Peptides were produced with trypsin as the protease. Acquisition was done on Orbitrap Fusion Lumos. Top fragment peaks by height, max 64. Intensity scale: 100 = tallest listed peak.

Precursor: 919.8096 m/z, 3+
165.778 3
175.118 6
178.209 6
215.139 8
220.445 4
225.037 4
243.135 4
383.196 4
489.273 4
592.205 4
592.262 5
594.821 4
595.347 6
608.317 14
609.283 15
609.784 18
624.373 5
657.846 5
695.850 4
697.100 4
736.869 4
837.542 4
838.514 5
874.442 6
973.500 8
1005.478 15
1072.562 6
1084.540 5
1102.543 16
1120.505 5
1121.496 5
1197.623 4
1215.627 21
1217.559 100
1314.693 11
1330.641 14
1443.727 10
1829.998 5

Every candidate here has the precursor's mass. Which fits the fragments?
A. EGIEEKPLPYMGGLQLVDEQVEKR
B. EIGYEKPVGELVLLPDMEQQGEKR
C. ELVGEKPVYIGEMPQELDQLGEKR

B, i.e. EIGYEKPVGELVLLPDMEQQGEKR.

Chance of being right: 99%
Explained peaks: y1 = 175.118 | a2 = 215.139 | b2 = 243.135 | int PVGE = 383.196 | y4 = 489.273 | b5 = 592.262 | int PVGELV = 595.347 | b11^2+ = 608.317 | y10^2+ = 609.283 | y10^2+ 13C = 609.784 | b12^2+ = 657.846 | y7 = 874.442 | b9 = 973.500 | y8 = 1005.478 | b10-H2O = 1084.540 | b10 = 1102.543 | y9 = 1120.505 | b11-H2O = 1197.623 | b11 = 1215.627 | y10 = 1217.559 | b12 = 1314.693 | y11 = 1330.641 | y12 = 1443.727